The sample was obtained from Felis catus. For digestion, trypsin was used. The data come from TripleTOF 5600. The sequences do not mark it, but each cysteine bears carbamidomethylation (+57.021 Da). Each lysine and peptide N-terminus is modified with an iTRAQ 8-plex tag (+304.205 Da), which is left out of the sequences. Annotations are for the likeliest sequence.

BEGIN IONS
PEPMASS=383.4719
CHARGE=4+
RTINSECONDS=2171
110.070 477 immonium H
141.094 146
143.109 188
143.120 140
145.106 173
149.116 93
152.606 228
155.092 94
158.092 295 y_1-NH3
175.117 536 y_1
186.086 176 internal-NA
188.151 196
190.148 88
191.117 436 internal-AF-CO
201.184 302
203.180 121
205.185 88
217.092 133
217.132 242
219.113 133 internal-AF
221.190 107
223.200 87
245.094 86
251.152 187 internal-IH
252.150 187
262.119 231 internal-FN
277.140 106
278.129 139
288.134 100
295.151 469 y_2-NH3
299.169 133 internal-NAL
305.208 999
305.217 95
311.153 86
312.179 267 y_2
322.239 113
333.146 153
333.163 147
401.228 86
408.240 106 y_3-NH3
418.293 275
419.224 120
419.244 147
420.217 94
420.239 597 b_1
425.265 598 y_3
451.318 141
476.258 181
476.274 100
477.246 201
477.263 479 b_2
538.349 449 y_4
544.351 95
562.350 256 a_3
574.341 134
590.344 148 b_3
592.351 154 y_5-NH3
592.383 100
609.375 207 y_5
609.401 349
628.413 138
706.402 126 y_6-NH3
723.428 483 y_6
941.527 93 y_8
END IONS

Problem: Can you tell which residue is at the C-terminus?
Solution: Arginine [R].

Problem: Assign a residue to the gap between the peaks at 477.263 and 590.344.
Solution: The residue mass of leucine or isoleucine (L/I) is 113.084, which matches the gap of 113.081.

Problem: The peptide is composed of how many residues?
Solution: 11 residues long.

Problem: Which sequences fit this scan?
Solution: DGLAFNALIHR
Confidence: 0.99

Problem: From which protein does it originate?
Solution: Spectrin beta chain (SPTBN4, A0ABI8AMJ1), residues 212 to 222 (other genes whose proteins hold it: 1).

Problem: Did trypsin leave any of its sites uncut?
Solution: Zero missed sites.

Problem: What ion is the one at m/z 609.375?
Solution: At m/z 609.375: y_5, corresponding to the last 5 residues (ALIHR), charge 1+.